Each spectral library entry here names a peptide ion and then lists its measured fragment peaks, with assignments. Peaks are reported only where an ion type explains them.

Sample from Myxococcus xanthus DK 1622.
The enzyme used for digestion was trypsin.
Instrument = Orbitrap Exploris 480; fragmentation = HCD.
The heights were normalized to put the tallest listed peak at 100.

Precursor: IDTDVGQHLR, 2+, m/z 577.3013
288.202 13 y2
305.674 4 y5++
314.097 6 internal-DTD-H2O
330.166 6 b3
332.108 10 internal-DTD
355.210 19 y6++
412.722 10 y7++
425.262 19 y3
427.183 8 b4-H2O
431.178 6 internal-DTDV
445.193 20 b4
454.242 10 y8-H2O++
463.247 52 y8++
511.752 14 y9-H2O++
516.267 6 a5
520.759 37 y9++
544.265 5 b5
553.319 11 y4
568.295 18 prec-H2O++
568.789 13 prec-NH3++
593.317 6 y5-NH3
610.342 100 y5
692.386 4 y6-NH3
709.409 49 y6
824.439 36 y7
866.405 6 b8
908.464 5 y8-NH3
925.486 58 y8
979.490 4 b9
1022.503 7 y9-H2O
1040.511 53 y9
Est. probability: 0.99

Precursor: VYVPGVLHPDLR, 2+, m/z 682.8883
263.139 69 b2
288.203 40 y2
500.285 15 y4
502.288 86 y9++
551.820 17 y10++
637.345 16 y5
750.424 10 y6
906.515 10 y8
1003.567 100 y9
1102.642 7 y10
Est. probability: 0.99